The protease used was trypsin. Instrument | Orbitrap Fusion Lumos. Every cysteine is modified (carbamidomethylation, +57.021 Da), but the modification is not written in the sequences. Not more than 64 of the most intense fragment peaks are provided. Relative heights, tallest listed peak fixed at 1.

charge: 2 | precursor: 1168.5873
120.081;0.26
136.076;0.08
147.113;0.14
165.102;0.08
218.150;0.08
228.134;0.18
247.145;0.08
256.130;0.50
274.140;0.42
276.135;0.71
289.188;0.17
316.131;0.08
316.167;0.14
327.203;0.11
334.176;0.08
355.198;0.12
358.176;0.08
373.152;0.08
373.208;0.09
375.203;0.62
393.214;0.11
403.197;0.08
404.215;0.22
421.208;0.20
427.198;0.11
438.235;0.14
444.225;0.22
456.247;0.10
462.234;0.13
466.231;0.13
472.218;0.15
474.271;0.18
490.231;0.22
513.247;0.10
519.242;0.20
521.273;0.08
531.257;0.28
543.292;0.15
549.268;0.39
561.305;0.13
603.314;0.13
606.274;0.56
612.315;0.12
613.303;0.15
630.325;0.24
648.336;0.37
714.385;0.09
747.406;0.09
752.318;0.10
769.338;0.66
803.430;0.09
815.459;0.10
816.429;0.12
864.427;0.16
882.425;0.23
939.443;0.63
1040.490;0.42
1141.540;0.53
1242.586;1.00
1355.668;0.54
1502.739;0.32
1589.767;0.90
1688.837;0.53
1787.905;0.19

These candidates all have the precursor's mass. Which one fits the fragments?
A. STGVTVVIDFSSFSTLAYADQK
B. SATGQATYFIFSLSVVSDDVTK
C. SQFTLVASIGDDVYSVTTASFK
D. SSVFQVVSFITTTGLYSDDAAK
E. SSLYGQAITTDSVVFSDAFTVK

Option D. For the b and y ions, the match counts are 1 for A, 2 for B, 4 for C, 22 for D and 1 for E.

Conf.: high, 99%
Matched peaks: immonium F = 120.081, immonium Y = 136.076, y1 = 147.113, y2 = 218.150, int QV = 228.134, int VF = 247.145, b3-H2O = 256.130, b3 = 274.140, int FQ = 276.135, y3 = 289.188, int SVF-H2O = 316.167, int QVV = 327.203, int SVF = 334.176, int TTGL = 373.208, int VFQ = 375.203, a4 = 393.214, b4-H2O = 403.197, y4 = 404.215, b4 = 421.208, int SVFQ = 462.234, int VFQV = 474.271, y5 = 519.242, a5 = 521.273, b5-H2O = 531.257, b5 = 549.268, y6 = 606.274, b6-H2O = 630.325, b6 = 648.336, b7 = 747.406, y7-NH3 = 752.318, y7 = 769.338, b8-H2O = 816.429, y8 = 882.425, y9 = 939.443, y10 = 1040.490, y11 = 1141.540, y12 = 1242.586, y13 = 1355.668, y14 = 1502.739, y15 = 1589.767, y16 = 1688.837, y17 = 1787.905